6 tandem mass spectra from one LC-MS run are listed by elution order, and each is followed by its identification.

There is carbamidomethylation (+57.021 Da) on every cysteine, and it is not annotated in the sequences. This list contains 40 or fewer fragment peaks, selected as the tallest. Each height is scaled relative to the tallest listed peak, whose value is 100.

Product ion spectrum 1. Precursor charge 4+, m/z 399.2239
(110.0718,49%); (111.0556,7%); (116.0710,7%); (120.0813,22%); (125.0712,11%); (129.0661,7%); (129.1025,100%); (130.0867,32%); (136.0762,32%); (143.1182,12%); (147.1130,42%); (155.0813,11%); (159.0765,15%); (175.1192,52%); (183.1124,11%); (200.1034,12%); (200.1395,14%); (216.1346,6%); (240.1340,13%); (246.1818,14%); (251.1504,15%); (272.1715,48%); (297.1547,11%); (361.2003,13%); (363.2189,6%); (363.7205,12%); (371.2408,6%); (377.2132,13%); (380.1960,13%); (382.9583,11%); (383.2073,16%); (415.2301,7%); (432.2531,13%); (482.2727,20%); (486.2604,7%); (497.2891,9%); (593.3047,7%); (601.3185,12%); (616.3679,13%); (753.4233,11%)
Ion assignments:
immonium H 110.07
y1-H2O 129.10
y1-NH3 130.09
y1 147.11
b2 216.13
y2 246.18
y6²⁺ 377.21
b4 415.23
y4-NH3 486.26
y5 616.37
y6 753.42
Proposed peptide: KSQAQAQVHLQEVK
Probability: 90%
Mods: none; Formula: C68H116N22O22; Calculated monoisotopic mass: 1592.8635 Da

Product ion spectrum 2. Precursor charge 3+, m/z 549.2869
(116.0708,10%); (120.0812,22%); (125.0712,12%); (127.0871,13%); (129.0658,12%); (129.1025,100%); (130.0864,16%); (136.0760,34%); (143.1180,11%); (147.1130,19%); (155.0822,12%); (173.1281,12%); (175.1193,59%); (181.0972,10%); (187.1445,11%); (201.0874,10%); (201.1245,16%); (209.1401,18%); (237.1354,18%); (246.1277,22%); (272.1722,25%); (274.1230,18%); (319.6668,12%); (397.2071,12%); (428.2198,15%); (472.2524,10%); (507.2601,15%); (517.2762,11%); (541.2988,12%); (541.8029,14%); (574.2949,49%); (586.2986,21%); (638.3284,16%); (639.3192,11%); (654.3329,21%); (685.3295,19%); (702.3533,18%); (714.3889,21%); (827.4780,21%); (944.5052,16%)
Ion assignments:
immonium F 120.08
y1-H2O 129.10
y1-NH3 130.09
y1 147.11
a2 209.14
b2 237.14
b6²⁺ 319.67
y4 507.26
b6 638.33
y5 654.33
Proposed peptide: HVGKTDPGTVFVM(+15.99)NK
Probability: 90%
Mods: oxidation on M13; Formula: C72H116N20O22S; Calculated monoisotopic mass: 1644.8294 Da

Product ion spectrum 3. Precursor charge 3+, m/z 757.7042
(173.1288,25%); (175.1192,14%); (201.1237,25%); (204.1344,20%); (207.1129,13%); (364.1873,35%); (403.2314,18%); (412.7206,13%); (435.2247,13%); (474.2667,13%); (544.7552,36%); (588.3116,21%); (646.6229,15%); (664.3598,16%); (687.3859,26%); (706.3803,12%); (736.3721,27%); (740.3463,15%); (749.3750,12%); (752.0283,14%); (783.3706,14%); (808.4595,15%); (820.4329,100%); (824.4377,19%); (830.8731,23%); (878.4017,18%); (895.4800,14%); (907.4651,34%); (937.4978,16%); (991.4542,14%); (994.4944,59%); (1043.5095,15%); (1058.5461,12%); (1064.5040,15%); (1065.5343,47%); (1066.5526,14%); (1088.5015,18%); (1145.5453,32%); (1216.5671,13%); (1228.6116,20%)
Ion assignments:
y2 204.13
y4 403.23
y8²⁺ 412.72
y5 474.27
y7 687.39
b6 706.38
precursor-CH4SO³⁺ 736.37
precursor-NH3³⁺ 752.03
y14²⁺ 783.37
y8 824.44
y9 895.48
y10 1058.55
Proposed peptide: KSDIYVCM(+15.99)ISYAHNVAAQGK
Probability: 90%
Mods: oxidation on M8; Formula: C98H155N27O31S2; Calculated monoisotopic mass: 2270.0824 Da

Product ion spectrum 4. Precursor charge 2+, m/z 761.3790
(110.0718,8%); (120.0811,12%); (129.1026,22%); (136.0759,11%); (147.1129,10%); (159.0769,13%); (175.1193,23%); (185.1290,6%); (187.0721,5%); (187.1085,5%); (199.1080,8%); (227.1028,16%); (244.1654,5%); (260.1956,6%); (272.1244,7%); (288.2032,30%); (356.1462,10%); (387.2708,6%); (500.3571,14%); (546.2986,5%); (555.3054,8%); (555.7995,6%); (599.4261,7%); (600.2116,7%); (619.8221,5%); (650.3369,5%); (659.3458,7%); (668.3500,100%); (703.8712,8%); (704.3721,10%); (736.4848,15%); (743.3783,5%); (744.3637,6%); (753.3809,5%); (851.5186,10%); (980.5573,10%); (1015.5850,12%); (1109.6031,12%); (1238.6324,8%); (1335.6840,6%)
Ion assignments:
immonium F 120.08
y1 175.12
y2 288.20
y3 387.27
Proposed peptide: KFEEEELDDVLR
Probability: 90%
Mods: none; Formula: C66H104N16O25; Calculated monoisotopic mass: 1520.7359 Da; Source protein: Probable JmjC domain-containing histone demethylation protein 2C (Jmjd1c, Q69ZK6)

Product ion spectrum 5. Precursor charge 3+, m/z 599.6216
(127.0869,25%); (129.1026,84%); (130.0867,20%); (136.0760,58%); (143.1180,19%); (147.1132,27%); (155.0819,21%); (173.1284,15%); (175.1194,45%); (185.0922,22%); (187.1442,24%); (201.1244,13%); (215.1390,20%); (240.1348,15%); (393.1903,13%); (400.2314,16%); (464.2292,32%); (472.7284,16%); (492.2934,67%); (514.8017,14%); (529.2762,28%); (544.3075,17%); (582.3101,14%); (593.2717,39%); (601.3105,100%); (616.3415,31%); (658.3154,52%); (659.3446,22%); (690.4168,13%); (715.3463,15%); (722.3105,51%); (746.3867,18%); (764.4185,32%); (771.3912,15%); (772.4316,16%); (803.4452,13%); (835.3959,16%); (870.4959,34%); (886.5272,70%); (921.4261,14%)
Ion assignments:
y1 175.12
y3 393.19
y4-CH4SO 400.23
y4 464.23
b9-H2O²⁺ 472.73
b10-H2O²⁺ 529.28
y5 593.27
b12-H2O²⁺ 658.32
b7-NH3 715.35
y6 722.31
y7 835.40
Proposed peptide: QGKFEAAETLEEAAM(+15.99)R
Probability: 90%
Mods: oxidation on M15; Formula: C75H121N21O28S; Calculated monoisotopic mass: 1795.8411 Da

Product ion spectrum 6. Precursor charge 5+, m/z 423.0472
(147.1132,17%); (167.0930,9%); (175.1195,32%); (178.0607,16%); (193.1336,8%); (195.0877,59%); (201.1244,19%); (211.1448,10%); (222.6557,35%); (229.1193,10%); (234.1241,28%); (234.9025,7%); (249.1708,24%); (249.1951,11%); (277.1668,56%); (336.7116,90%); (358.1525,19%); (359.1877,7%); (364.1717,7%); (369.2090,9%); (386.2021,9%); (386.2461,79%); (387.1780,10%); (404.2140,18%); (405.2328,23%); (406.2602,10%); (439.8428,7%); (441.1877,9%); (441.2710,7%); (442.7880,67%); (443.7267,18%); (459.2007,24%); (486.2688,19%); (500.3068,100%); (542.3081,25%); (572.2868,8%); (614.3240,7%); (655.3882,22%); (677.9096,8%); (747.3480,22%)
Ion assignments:
a2 167.09
y1 175.12
b2 195.09
int(ID-CO) 201.12
y3²⁺ 222.66
int(ID) 229.12
y5²⁺ 336.71
b3 358.15
y6²⁺ 386.25
b4-H2O 441.19
int(IDLV) 441.27
y7²⁺ 442.79
b8²⁺ 443.73
b4 459.20
y8²⁺ 500.31
y4-NH3 542.31
b5 572.29
b11²⁺ 614.32
y5-NH3 655.39
y11²⁺ 677.91
Proposed peptide: GHYTIGKEIIDLVLDRIR
Probability: 99%
Mods: none; Formula: C95H159N27O27; Calculated monoisotopic mass: 2110.1899 Da

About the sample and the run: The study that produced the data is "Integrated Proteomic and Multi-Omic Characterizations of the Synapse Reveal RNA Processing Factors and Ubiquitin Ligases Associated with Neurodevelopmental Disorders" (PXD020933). Species in the dataset: Homo sapiens and Mus musculus. The sample: strain: hiPSC-derived induced neurons; material: induced neurons; time: 3 weeks; extract: postsynaptic density fraction. Digestion enzyme: trypsin. Instrument: Q Exactive, HCD.